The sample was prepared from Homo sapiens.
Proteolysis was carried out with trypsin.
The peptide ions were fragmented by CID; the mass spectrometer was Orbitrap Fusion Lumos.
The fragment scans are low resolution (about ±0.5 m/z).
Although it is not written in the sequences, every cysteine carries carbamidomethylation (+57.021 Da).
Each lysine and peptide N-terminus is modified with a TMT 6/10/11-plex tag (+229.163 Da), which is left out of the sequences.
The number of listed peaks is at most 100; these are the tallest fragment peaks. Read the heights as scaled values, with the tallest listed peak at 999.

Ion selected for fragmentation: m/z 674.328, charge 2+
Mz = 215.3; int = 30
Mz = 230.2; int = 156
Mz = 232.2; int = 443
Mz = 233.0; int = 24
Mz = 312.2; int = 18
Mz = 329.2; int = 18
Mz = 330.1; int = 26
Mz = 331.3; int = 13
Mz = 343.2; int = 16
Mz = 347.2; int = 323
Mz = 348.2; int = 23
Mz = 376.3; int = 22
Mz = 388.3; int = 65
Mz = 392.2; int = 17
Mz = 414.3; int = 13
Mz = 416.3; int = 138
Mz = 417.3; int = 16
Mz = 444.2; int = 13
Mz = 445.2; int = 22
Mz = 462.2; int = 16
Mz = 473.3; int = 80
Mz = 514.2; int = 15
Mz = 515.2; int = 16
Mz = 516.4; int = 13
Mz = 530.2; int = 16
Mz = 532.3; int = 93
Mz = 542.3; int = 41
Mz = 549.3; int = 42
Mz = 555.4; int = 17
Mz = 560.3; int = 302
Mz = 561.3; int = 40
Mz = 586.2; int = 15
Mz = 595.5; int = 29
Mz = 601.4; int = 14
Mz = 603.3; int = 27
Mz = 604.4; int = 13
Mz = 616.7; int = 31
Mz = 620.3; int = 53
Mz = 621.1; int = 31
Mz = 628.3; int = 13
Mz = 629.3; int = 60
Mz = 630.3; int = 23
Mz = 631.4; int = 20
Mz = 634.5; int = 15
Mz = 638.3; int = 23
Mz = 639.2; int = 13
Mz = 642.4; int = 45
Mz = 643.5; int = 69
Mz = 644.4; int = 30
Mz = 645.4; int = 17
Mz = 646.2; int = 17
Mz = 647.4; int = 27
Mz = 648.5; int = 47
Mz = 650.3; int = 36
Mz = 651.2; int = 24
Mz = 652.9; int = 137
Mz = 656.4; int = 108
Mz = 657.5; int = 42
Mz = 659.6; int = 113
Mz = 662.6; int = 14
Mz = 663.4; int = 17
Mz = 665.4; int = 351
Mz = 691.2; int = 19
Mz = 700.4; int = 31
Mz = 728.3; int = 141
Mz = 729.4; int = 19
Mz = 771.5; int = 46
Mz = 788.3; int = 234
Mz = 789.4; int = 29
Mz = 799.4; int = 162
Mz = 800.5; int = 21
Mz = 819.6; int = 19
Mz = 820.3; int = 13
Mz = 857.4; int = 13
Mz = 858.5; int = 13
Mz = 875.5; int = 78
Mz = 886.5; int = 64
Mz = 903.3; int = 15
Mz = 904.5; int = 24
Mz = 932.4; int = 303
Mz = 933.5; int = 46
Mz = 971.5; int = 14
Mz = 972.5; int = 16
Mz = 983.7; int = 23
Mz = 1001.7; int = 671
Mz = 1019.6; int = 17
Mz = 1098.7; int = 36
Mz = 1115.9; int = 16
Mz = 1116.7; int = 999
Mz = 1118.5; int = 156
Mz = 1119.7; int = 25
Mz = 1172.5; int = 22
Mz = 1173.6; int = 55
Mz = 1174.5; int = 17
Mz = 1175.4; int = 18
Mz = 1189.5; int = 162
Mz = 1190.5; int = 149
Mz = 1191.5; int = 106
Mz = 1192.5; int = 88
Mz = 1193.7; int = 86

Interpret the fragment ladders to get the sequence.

Neutral precursor mass: 1346.641 Da, from m/z 674.328 at charge 2+.

y series, reading in from the C-terminus, initial value water plus a proton (19.018):
y2 232.2: +213.2 = a gap that may be G + R, or N + V (this step gives no order)
y3 347.2: +115.0 = D
y5 549.3: +202.1 = a gap that may be A + M, or D + S, or T + T (this step gives no order)
y6 620.3: +71.0 = A
y8 788.3: +168.0 = a gap that may be A + P (this step gives no order)
y9 875.5: +87.2 = S
y10 932.4: +56.9 = G
Last y ion to MH+: 415.2 = W with the terminal +229.16

Stepping through the b ions from the N-terminus, beginning from a proton (1.007):
b1 416.3: +415.3 = W with the terminal +229.16
b2 473.3: +57.0 = G
b3 560.3: +87.0 = S
b5 728.3: +168.0 = a gap that may be A + P (this step gives no order)
b6 799.4: +71.1 = A
b7 886.5: +87.1 = S
b8 1001.7: +115.2 = D
b9 1116.7: +115.0 = D
b10 1173.6: +56.9 = G
MH+ - H2O - last b ion: 156.0 = R

Sequence with mass gaps: WGS{168.0}ASDDGR.

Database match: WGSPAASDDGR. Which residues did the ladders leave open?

168.0 = PA (calculated 168.090)
The whole peptide comes to 1346.642 Da, against 1346.641 measured.

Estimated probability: 99%
Identified fragments:
b(9)	1116.7
b(8)	1001.7
y(2)	232.2
precursor-H2O++	665.4
y(3)	347.2
y(10)	932.4
b(3)	560.3
y(8)	788.3
b(6)	799.4
b(5)	728.3
b(1)	416.3
a(3) or y(5)-NH3	532.3
b(2)	473.3
y(9)	875.5
a(1)	388.3
b(7)	886.5
a(4)	629.3
b(10)	1173.6
y(6)	620.3
y(10) isotope	933.5
y(5)	549.3
b(3)-H2O	542.3
b(3) isotope	561.3
a(5)	700.4
y(8) isotope	789.4
y(6)-NH3	603.3
y(3)-NH3	330.1
b(6) isotope	800.5
b(5) isotope	729.4
b(10) isotope	1174.5
b(1) isotope	417.3
y(6)-NH3 isotope	604.4